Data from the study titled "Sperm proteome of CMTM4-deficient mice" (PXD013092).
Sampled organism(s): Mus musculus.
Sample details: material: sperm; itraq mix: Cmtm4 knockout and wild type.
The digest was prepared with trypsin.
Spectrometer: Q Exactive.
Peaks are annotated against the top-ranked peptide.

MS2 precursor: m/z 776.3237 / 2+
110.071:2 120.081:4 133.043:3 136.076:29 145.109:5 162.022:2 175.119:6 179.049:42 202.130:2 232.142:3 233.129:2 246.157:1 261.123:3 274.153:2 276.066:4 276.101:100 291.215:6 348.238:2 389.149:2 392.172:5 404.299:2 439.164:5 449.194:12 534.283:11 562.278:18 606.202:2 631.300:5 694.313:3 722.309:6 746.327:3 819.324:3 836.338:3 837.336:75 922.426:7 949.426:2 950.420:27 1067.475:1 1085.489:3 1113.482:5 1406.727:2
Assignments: C(cam) immonium 133.043, Y immonium 136.076, tag ion 145.109, y1 179.049, b1 232.142, internal-YP-CO 233.129, internal-YP 261.123, internal-C[Carbamidomethyl]D 276.066, y2 276.101, internal-LC[Carbamidomethyl]D 389.149, b2 392.172, y3 439.164, b3 449.194, a4 534.283, b4 562.278, a5 694.313, b5 722.309, b6-H2O 819.324, b6 837.336, a7 922.426, b7 950.420, a8 1085.489, b8 1113.482
Sequences that fit:
#1 [iTRAQ4plex]-SC[Carbamidomethyl]GLC[Carbamidomethyl]DLYYPC[Carbamidomethyl] [very strong]
Calculated mass: 1550.6326 Da; Explained intensity: 89%; Bonds covered: 10 of 10; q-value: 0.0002; Precursor neutral mass: 1550.633 Da; Specificity: one end was not made by the enzyme